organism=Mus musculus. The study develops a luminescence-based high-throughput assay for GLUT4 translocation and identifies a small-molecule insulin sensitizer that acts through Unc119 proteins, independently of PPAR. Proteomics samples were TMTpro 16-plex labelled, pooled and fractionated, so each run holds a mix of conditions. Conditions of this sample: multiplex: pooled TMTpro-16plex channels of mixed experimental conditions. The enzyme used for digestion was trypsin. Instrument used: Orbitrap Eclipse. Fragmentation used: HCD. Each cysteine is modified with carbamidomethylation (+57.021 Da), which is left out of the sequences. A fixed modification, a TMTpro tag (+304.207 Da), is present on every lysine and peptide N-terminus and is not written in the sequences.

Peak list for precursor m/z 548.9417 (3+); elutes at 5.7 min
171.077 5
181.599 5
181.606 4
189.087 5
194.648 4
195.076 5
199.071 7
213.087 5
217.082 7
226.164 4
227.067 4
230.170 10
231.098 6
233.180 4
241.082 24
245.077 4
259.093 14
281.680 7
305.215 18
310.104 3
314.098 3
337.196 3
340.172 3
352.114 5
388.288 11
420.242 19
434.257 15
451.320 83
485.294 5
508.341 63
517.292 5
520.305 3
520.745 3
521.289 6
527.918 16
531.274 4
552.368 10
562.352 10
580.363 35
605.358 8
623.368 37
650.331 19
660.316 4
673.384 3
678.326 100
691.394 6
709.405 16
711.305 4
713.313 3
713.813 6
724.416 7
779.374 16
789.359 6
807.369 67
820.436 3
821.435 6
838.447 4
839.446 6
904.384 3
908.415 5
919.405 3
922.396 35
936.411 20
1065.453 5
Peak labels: y1 +K 451.320 | y1²⁺ 226.164 | y2 +E 580.363 | y3 +E 709.405 | y4 +E 838.447 | b1 +D 420.242 | b3 +EE 678.326 | b4 +E 807.369 | b5 +E 936.411 | b6 +E 1065.453 | y2-H2O 562.352 | y2-H2O²⁺ 281.680 | y3-H2O 691.394 | y4-H2O 820.436 | b2-H2O 531.274 | b3-H2O 660.316 | b4-H2O 789.359 | a2 521.289 | a3 650.331 | a4 779.374 | a5 908.415 | int(EE-CO) 231.098 | int(EE-H2O) 241.082 | int(EE) 259.093 | intact tag 305.215
Possible identities:
1. DEEEEEEK: probable, 95%
Modified residues: only the fixed ones
Elemental formula: C56[13C]14H111N11[15N]4O29
Error: +0.6 ppm
Explained intensity: 60%
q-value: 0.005
Stretches of unproven order: none
Looks chimeric with: EDEEDTDGK, charge 3, m/z 549.27; its peaks: y2 508.341 | y3 623.368 | y4 724.416 | y5 839.446 | b5 922.396